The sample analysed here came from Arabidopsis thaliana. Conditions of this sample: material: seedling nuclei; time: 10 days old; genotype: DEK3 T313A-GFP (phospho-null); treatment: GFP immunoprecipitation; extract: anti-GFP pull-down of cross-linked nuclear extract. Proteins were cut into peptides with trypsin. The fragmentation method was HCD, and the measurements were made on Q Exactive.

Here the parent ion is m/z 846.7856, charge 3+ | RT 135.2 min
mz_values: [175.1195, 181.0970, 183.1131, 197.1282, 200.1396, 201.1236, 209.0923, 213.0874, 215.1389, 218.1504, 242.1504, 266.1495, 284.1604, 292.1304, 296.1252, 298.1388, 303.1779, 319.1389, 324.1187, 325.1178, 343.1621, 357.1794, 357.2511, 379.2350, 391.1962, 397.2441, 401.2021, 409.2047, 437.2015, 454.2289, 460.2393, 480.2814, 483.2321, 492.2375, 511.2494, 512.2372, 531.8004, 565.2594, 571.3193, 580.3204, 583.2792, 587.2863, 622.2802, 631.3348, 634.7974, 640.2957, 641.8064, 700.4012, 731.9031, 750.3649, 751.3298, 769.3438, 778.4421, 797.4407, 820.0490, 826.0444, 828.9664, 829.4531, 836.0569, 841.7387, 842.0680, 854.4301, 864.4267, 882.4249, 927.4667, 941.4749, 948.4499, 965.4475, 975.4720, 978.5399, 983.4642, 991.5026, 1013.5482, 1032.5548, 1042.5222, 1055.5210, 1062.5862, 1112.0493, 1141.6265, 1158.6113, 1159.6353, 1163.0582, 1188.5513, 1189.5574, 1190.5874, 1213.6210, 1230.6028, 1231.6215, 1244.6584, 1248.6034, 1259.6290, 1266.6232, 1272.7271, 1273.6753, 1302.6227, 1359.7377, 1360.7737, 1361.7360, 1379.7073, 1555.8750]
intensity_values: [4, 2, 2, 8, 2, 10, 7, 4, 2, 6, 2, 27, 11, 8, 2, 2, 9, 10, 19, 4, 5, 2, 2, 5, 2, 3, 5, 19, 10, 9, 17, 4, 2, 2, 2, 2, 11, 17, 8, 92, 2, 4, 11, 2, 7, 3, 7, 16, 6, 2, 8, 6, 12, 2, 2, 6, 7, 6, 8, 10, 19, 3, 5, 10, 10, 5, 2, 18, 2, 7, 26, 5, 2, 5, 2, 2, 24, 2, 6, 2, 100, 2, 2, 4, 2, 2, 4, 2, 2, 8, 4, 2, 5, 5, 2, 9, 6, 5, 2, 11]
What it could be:
#1 EPDLQGEITPVSLPPTLYKPSEK [0.90]
PTMs: none; Chemical formula: C115H184N26O38; Monoisotopic mass: 2537.3265 Da; Mass error: +3.3 ppm; Explained intensity: 69%; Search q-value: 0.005; Neutral mass: 2537.335 Da
Peak identities: 1159.6353 y(10) | 580.3204 y(10)²⁺ | 266.1495 int PVS-H2O | 983.4642 b(9) | 1062.5862 y(9) | 324.1187 b(3)-H2O | 965.4475 b(9)-H2O | 565.2594 b(5)-H2O | 460.2393 y(4) | 700.4012 int PPTLYK | 778.4421 y(14)²⁺ | 1555.8750 y(14) | 622.2802 b(6)-H2O | 531.8004 y(9)²⁺ | 284.1604 int PVS | 882.4249 b(8) | 201.1236 int SL | 437.2015 b(4)-H2O | 454.2289 int PDLQ | 1359.7377 y(12) | 751.3298 b(7)-H2O | 1248.6034 b(12)-H2O | 197.1282 int PV | 571.3193 y(5)-NH3 | 828.9664 y(15)²⁺ | 209.0923 b(2)-H2O | 978.5399 y(18)²⁺ | 769.3438 b(7) | 1141.6265 y(10)-H2O | 401.2021 int GEIT | 864.4267 b(8)-H2O | 1272.7271 y(11) | 213.0874 int PD | 640.2957 b(6) | 854.4301 a(8) | 397.2441 int PVSL | 1266.6232 b(12) | 1379.7073 b(13) | 215.1389 int IT | 511.2494 int PDLQG | 242.1504 int LQ | 357.1794 int DLQ | 583.2792 b(5) | 183.1131 int SL-H2O